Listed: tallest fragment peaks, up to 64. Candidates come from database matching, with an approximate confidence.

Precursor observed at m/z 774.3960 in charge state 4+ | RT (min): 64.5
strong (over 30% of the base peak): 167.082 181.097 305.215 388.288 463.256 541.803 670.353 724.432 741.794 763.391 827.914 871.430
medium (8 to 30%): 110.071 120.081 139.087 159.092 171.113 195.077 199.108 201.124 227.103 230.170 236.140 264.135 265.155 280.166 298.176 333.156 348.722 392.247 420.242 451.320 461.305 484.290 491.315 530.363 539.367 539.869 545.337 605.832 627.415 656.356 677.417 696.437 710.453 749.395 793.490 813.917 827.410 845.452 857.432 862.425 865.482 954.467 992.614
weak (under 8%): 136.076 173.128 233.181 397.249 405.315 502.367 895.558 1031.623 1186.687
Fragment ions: 265.155 [y2], 463.256 [y4], 895.558 [y5], 992.614 [y6], 545.337 [y7^2], 420.242 [b1], 484.290 [b3^2], 541.803 [b4^2], 605.832 [b5^2], 670.353 [b6^2], 763.391 [b7^2], 827.914 [b8^2], 871.430 [b9^2], 862.425 [b9-18^2], 954.467 [b11-98^2], 392.247 [a1], 171.113 [PT-28 internal], 173.128 [TV-28 internal], 181.097 [PT-18 internal], 199.108 [PT internal], 201.124 [TV internal], 280.166 [PTV-18 internal], 298.176 [PTV internal], 502.367 [PK[+304.2071]-28 internal], 530.363 [PK[+304.2071] internal], 627.415 [PPK[+304.2071] internal], 120.081 [imm. F], 159.092 [imm. W], 305.215 [intact tag]
ID: [+304.2071]-DK[+304.2071]DDQEWESPS[+79.9663]PPK[+304.2071]PTVF (uncertain); or [+304.2071]-DK[+304.2071]DDQEWES[+79.9663]PSPPK[+304.2071]PTVF (outside chance)
Protein: Death-associated protein 1 (DAP, P51397)
Position in protein: 41-58
Measured neutral mass: 3093.555 Da

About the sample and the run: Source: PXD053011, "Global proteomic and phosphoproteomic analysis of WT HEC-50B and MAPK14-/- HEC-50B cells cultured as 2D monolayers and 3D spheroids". This one is from Homo sapiens. Recorded for this sample: strain: HEC-50B; material: cells; time: 12 days culture; extract: phosphopeptides (Fe-NTA enrichment); mixed conditions: wild type and MAPK14 knockout, 2D monolayer and 3D spheroid; fraction: 3. Cleavage enzyme: trypsin. Instrument: Orbitrap Exploris 480, HCD.